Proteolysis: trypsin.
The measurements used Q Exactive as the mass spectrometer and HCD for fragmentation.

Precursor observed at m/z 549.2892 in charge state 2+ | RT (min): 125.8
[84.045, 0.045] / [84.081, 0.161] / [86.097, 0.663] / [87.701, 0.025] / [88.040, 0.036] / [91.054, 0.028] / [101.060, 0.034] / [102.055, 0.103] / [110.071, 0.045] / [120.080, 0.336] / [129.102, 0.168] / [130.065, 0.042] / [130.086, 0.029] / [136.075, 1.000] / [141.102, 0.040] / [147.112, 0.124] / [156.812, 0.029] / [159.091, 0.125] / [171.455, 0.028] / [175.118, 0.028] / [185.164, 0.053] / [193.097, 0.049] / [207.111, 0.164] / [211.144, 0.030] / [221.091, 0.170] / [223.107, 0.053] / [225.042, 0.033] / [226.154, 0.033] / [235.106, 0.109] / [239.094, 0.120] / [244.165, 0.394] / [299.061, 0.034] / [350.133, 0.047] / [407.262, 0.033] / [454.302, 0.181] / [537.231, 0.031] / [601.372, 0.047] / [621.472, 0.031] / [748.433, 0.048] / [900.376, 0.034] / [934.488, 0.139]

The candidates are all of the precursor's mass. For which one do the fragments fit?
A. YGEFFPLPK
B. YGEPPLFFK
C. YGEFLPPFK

A, YGEFFPLPK.

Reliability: 0.99
Marked peaks:
* 84.045 = Imm-E-H2O
* 84.081 = Imm-K-NH3
* 86.097 = Imm-L/I
* 102.055 = Imm-E
* 120.080 = Imm-F
* 129.102 = y1-H2O
* 130.086 = y1-NH3
* 136.075 = Imm-Y
* 147.112 = y1
* 193.097 = a2
* 211.144 = int(PL)
* 221.091 = b2
* 226.154 = y2-H2O
* 244.165 = y2
* 350.133 = b3
* 454.302 = y4
* 601.372 = y5
* 748.433 = y6
* 934.488 = y8